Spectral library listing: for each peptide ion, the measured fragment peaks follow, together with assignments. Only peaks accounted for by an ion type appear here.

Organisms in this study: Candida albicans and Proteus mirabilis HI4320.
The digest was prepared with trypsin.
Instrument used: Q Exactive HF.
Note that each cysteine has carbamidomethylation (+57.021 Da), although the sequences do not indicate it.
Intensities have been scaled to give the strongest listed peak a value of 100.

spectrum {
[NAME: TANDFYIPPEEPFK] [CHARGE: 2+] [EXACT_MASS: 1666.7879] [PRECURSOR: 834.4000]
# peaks
120.081 (37) [F immonium]
129.103 (18) [y1-H2O]
130.087 (8) [y1-NH3]
136.076 (27) [Y immonium]
145.097 (20) [a2]
147.113 (22) [y1]
155.082 (10) [b2-H2O]
173.092 (15) [b2]
227.102 (11) [int(PE)]
230.078 (11) [int(ND)]
324.155 (7) [int(PPE)]
356.145 (12) [int(PEE)]
377.144 (17) [int(NDF)]
384.153 (6) [b4-H2O]
391.233 (23) [y3]
402.163 (7) [b4]
520.280 (7) [y4]
746.374 (23) [y6]
843.422 (100) [y7]
956.500 (7) [y8]
}
Estimated confidence: almost certain, 99%

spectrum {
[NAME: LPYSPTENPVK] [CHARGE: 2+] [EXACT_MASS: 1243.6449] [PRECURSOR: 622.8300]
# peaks
129.102 (19) [y1-H2O]
130.086 (29) [y1-NH3]
136.076 (68) [Y immonium]
147.113 (32) [y1]
169.134 (21) [int(PV-CO)]
183.149 (46) [a2]
197.128 (13) [int(PV)]
211.144 (40) [b2]
233.128 (100) [int(PY-CO)]
246.181 (9) [y2]
261.123 (59) [int(PY)]
330.145 (11) [int(PYS-H2O)]
343.233 (54) [y3]
348.153 (35) [int(PYS)]
440.252 (10) [y4-NH3]
442.192 (28) [int(PTEN)]
457.277 (25) [y4]
461.241 (12) [b4]
586.322 (9) [y5]
687.371 (14) [y6]
784.421 (74) [y7]
871.454 (72) [y8]
1034.520 (33) [y9]
}
Estimated confidence: almost certain, 99%